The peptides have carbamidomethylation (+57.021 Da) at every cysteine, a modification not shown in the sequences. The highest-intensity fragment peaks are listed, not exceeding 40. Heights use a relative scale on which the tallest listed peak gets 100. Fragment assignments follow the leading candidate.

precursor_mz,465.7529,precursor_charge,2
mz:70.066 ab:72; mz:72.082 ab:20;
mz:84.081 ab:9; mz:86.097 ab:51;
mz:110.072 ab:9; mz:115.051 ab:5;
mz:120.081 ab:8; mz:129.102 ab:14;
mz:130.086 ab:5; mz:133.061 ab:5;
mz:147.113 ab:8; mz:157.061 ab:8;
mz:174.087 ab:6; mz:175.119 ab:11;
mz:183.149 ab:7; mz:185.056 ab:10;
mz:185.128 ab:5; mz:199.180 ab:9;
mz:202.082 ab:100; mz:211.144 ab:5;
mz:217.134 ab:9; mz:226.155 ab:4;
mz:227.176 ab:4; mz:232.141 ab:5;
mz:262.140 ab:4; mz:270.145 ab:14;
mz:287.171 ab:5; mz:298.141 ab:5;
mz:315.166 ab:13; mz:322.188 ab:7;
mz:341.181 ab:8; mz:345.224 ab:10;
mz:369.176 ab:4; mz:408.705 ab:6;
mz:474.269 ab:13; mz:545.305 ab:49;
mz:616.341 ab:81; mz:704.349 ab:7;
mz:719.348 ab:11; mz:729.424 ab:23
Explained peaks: b2 202.08, y6 616.34, immonium L/I 86.10, y5 545.31, y7 729.42, b3 315.17, y4 474.27, y1 175.12, b2-NH3 185.06, y3 345.22, a2 174.09, b3-NH3 298.14, y2 232.14, int. IA 185.13, a3 287.17, b4-NH3 369.18
Best candidate: SNIAAELGR
Match confidence: 99%
Next best: nothing close
Modified residues: none
Calculated monoisotopic mass: 929.4930 Da
Precursor mass error: -1.9 ppm
Explained intensity: 60%
Bond coverage: 7 of 8
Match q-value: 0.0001
Precursor neutral mass: 929.491 Da
Residues whose order the peaks leave open: S1-N2

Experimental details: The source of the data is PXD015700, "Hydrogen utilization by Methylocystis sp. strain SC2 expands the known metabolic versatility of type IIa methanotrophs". Species sampled: Methylocystis hydrogenophila. Experimental condition: strain: SC2; material: cells. Digestion was done with trypsin. MS instrument: Q Exactive.